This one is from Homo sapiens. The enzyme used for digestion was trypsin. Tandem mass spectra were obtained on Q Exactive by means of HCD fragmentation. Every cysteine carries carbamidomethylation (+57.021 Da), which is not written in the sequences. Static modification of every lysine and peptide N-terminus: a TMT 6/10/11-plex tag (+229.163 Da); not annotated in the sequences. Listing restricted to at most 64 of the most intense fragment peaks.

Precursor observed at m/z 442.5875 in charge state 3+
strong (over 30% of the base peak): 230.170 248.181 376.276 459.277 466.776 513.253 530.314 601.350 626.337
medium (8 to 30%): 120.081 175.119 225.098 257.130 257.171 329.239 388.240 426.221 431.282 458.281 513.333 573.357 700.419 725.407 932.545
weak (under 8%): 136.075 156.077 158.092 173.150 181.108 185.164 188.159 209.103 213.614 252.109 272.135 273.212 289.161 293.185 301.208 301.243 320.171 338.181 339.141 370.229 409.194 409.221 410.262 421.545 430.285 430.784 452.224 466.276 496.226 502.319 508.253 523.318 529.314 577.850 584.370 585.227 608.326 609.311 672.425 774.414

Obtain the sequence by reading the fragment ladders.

Precursor: m/z 442.5875; charge: 3+; neutral mass: 1324.741 Da.

The y series goes from the C-terminus, and its starting value is water plus a proton (19.018):
y1 175.119: +156.101 = R
y2 289.161: +114.042 = N
y3 426.221: +137.060 = H
y4 513.253: +87.032 = S
y5 626.337: +113.084 = L/I
y6 725.407: +99.070 = V
From the last y ion to the intact peptide (MH+): 600.34 = a stretch of undetermined residues

b series, read from the N-terminus, beginning at a proton (1.007):
b1 301.208: +300.201 = A with the terminal +229.16
b2 388.240: +87.032 = S
b3 459.277: +71.037 = A
b4 530.314: +71.037 = A
b5 601.350: +71.036 = A
b6 700.419: +99.069 = V

The sequence assigned to this spectrum is ASAAAVLSHNR, and its computed mass is 1324.741 Da. The ladders do not distinguish L from I.

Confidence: 0.99
Fragment matches:
- y1-NH3, 158.092
- y1, 175.119
- y3^2, 213.614
- int SH, 225.098
- intact tag, 230.170
- int HN, 252.109
- y4^2, 257.130
- y2-NH3, 272.135
- a1, 273.212
- y2, 289.161
- b1, 301.208
- int LSH-H2O, 320.171
- int LSH, 338.181
- int SHN, 339.141
- b2-H2O, 370.229
- b2, 388.240
- y3-NH3, 409.194
- y3, 426.221
- a3, 431.282
- int LSHN, 452.224
- b3, 459.277
- y4-NH3, 496.226
- a4, 502.319
- y4, 513.253
- b4, 530.314
- a5, 573.357
- b5, 601.350
- y5-H2O, 608.326
- y5-NH3, 609.311
- y5, 626.337
- a6, 672.425
- b6, 700.419
- y6, 725.407